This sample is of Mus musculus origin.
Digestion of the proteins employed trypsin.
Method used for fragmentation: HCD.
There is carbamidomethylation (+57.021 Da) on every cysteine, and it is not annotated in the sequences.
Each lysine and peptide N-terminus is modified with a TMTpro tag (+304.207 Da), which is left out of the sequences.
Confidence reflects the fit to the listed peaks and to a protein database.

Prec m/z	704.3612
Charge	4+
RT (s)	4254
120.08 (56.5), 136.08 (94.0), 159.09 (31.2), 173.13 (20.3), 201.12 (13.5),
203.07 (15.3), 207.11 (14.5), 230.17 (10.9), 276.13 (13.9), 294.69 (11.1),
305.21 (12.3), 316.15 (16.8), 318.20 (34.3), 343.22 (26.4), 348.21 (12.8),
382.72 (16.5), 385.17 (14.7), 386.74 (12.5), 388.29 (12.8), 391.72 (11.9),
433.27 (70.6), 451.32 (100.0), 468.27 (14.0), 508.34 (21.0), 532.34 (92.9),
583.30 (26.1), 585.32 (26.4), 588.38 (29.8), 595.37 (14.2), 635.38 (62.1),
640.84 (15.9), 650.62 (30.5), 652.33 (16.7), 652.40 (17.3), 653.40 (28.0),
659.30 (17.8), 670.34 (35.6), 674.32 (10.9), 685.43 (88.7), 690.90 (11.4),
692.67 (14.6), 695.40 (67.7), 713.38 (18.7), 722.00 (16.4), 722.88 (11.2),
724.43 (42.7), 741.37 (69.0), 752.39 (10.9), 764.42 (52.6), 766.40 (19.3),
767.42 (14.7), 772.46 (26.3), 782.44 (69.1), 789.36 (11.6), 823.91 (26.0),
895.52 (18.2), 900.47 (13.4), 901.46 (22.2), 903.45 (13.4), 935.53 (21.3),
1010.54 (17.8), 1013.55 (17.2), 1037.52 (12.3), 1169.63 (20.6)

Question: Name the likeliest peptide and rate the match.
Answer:
- QVYSLDSADSFQSFYSPHK (prob. 0.99)

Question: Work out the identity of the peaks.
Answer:
m/z 120.08: F immonium
m/z 136.08: Y immonium
m/z 173.13: int(SL-28)
m/z 201.12: int(SL)
m/z 203.07: int(DS)
m/z 276.13: int(FQ)
m/z 294.69: y2^2
m/z 305.21: tag ion
m/z 316.15: int(SLD)
m/z 343.22: y3^2
m/z 386.74: y4^2
m/z 433.27: b1
m/z 451.32: y1
m/z 532.34: b2
m/z 585.32: y7^2
m/z 588.38: y2
m/z 640.84: y8-17^2
m/z 685.43: y3
m/z 695.40: b3
m/z 722.88: y9^2
m/z 764.42: b4-18
m/z 766.40: y10^2
m/z 772.46: y4
m/z 782.44: b4
m/z 823.91: y11^2
m/z 895.52: b5
m/z 935.53: y5
m/z 1010.54: b6
m/z 1169.63: y7

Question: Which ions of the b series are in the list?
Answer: b1, b2, b3, b4, b5 and b6.